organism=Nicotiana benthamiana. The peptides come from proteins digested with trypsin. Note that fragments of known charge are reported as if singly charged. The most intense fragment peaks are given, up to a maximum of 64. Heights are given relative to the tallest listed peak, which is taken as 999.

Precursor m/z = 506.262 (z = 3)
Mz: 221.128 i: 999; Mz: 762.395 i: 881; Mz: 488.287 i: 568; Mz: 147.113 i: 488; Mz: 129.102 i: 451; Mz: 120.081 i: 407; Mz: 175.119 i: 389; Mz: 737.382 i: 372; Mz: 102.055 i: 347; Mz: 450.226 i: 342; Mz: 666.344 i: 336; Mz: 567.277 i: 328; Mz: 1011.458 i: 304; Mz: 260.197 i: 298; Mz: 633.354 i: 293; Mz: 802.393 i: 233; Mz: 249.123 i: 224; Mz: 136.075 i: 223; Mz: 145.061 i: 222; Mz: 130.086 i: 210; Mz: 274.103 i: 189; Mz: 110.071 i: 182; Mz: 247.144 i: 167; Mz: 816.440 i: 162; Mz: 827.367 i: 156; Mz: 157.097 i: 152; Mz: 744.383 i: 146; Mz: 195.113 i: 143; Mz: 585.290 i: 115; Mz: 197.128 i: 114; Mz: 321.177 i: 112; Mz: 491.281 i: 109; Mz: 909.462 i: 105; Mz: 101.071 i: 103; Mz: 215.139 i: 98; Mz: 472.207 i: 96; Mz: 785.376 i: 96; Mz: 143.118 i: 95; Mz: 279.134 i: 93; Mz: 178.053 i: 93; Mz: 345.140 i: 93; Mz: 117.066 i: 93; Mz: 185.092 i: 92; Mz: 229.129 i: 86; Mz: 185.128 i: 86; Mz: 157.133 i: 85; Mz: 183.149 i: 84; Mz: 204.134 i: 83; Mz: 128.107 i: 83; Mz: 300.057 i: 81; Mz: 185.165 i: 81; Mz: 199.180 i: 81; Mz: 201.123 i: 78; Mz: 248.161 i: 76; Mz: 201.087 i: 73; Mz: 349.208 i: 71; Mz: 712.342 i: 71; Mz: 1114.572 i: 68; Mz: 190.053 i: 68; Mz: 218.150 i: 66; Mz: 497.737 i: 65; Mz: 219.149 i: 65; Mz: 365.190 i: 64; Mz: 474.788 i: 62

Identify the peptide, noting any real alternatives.
QHVKTGEAVSDFAK (prob. 99%)

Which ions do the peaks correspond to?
[(147.113, "y1"), (218.150, "y2"), (567.277, "y5"), (666.344, "y6"), (737.382, "y7"), (365.190, "b3"), (129.102, "y1-H2O"), (130.086, "y1-NH3"), (201.123, "y2-NH3"), (762.395, "b7-H2O"), (101.071, "a1"), (102.055, "Imm-E"), (110.071, "Imm-H"), (120.081, "Imm-F")]

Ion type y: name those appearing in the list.
y1, y2, y5, y6 and y7.

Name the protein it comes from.
RNA helicase (LOC104217996, A0A1U7VW91, Nicotiana sylvestris), residues 563 to 576 (not unique: other genes encoding it, 1).

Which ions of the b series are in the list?
b3.